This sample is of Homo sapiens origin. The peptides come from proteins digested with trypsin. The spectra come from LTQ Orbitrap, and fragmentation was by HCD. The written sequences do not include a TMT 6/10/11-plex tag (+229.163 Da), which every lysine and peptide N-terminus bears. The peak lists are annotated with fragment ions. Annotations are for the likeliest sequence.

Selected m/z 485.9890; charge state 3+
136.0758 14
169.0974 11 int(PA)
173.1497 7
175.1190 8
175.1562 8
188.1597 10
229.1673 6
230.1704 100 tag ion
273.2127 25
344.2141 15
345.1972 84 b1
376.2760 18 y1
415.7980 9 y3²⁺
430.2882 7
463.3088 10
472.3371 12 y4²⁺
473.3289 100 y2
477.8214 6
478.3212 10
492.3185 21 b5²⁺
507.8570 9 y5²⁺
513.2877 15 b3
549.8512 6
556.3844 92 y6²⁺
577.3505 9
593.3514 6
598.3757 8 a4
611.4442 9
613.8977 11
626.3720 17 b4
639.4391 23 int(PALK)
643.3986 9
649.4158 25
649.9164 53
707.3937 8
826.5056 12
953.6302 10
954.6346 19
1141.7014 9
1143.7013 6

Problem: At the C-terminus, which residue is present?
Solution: Residue: lysine (K).

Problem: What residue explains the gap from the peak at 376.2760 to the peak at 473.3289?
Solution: It works out to 97.0529, which fits proline (P) (residue mass 97.0528).

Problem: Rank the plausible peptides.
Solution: DPALKPK (confidence 0.99)

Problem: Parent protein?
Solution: RNA demethylase ALKBH5 (ALKBH5, Q6P6C2), residues 317 to 323.

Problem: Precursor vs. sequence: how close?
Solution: From the calculated m/z, 485.9883, an error of +1.5 ppm follows.

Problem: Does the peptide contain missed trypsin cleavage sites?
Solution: None.

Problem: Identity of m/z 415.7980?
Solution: The ion y3²⁺ accounts for m/z 415.7980: the last 3 residues (KPK), charge 2+.